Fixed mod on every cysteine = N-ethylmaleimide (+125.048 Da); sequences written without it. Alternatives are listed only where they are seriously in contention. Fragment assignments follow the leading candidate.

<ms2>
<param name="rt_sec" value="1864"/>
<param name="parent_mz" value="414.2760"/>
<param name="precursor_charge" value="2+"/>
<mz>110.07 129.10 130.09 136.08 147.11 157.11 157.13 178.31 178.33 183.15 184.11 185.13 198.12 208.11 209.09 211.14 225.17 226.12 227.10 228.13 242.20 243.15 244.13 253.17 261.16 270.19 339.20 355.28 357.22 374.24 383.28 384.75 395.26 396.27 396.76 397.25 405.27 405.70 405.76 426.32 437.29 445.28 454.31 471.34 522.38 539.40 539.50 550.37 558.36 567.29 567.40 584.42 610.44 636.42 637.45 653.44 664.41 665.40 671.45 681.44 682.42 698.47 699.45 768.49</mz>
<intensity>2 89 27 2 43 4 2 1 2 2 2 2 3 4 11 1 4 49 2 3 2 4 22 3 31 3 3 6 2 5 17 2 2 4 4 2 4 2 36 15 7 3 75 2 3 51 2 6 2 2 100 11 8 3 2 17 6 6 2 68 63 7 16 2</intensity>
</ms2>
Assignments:
y1 +K	147.11
y2 +N	261.16
y3 +L	374.24
y4 +A	445.28
y5 +L	558.36
y6 +L	671.45
b2 +RL	270.19
b3 +L	383.28
b4 +A	454.31
b5 +L	567.40
b6 +N	681.44
y1-H2O	129.10
y1-NH3	130.09
y2-H2O	243.15
y2-NH3	244.13
y3-NH3	357.22
b2-NH3	253.17
b4-NH3	437.29
b5-NH3	550.37
b6-NH3	664.41
a2	242.20
a3	355.28
a4	426.32
a5	539.40
a6	653.44
precursor-H2O++	405.27
precursor-NH3++	405.76
int LA-CO	157.13
int LA	185.13
int LN	228.13
Potential peptides:
1) RLLALNK (confidence 99%)
Theoretical neutral mass: 826.5389 Da
Precursor error: -1.7 ppm
Bonds covered: 6 of 6
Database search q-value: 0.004
Precursor neutral mass: 826.537 Da

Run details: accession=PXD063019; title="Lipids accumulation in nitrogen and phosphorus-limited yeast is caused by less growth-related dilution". The study covers Yarrowia lipolytica and Rhodotorula toruloides. Sample details: strain: IFO0880; material: cells; method: label-free data-dependent acquisition, Orbitrap Fusion Lumos. Proteolysis: trypsin. Fragmentation was done with HCD.